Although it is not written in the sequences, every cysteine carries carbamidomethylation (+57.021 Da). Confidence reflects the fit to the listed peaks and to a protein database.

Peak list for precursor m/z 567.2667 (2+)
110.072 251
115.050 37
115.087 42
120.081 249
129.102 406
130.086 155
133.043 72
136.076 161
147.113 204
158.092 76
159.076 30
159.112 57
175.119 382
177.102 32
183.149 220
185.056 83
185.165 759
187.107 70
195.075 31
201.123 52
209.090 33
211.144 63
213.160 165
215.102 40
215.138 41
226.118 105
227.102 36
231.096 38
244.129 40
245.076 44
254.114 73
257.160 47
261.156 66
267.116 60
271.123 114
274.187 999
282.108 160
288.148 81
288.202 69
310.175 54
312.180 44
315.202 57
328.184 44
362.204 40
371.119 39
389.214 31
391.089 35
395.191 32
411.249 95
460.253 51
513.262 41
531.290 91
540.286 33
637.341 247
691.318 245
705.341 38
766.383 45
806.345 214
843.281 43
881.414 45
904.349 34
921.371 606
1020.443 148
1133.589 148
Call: IVDDCAADVR
Reliability: 99%
Close rivals: n/a
Formula: C45H76N14O18S; Theoretical neutral mass: 1132.5183 Da; Backbone bonds with an ion: 9 of 9; Stretches of unproven order: none
Ion assignments: {"133.043": "imm. C(cam)", "158.092": "y1-NH3", "175.119": "y1", "185.165": "a2", "187.107": "VD-CO internal", "213.160": "b2", "215.102": "VD internal", "257.160": "y2-NH3", "274.187": "y2", "310.175": "b3-H2O", "328.184": "b3", "389.214": "y3", "391.089": "DDC internal", "460.253": "y4", "531.290": "y5", "691.318": "y6", "806.345": "y7", "904.349": "y8-NH3", "921.371": "y8", "1020.443": "y9"}

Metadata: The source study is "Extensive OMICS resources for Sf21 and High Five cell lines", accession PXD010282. Organisms in this study: Spodoptera frugiperda and Trichoplusia ni. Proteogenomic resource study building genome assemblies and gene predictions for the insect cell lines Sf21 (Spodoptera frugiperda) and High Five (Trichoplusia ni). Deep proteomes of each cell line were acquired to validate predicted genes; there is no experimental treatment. The sample: strain: Sf21; material: cells; extract: tryptic peptides, high pH reversed-phase prefractionated; method: MaxQuant Andromeda peak list, HCD FTMS. Digest: trypsin. The peak lists were processed by MaxQuant, which moves fragments of known charge to their 1+ m/z.